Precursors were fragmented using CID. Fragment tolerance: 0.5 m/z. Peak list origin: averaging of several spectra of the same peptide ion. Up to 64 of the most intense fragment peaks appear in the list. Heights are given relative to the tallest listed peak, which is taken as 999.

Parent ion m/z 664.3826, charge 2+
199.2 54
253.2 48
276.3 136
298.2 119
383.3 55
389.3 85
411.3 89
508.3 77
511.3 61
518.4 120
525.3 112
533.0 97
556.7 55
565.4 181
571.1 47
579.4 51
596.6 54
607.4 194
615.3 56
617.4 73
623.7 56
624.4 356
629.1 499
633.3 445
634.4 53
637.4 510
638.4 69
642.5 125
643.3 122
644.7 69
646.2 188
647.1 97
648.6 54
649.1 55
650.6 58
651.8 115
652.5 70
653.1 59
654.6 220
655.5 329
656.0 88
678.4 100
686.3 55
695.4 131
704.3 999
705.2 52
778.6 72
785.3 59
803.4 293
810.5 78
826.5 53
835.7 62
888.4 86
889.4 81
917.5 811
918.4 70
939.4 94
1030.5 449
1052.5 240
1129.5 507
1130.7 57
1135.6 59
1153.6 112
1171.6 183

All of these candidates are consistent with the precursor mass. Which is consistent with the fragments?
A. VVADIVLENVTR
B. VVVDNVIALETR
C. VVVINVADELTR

C, i.e. VVVINVADELTR.

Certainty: confident, 99%
Identified fragments: 199.2 is b2, 276.3 is y2, 298.2 is b3, 383.3 is a4, 389.3 is y3, 411.3 is b4, 508.3 is b5-NH3, 518.4 is y4, 525.3 is b5, 565.4 is y10++, 607.4 is b6-NH3, 615.3 is y5-H2O, 624.4 is b6, 633.3 is y5, 634.4 is y5 M+1, 655.5 is p-H2O++, 678.4 is b7-NH3, 686.3 is y6-H2O, 695.4 is b7, 704.3 is y6, 705.2 is y6 M+1, 785.3 is y7-H2O, 803.4 is y7, 810.5 is b8, 917.5 is y8, 918.4 is y8 M+1, 939.4 is b9, 1030.5 is y9, 1052.5 is b10, 1129.5 is y10, 1130.7 is y10 M+1, 1135.6 is b11-H2O, 1153.6 is b11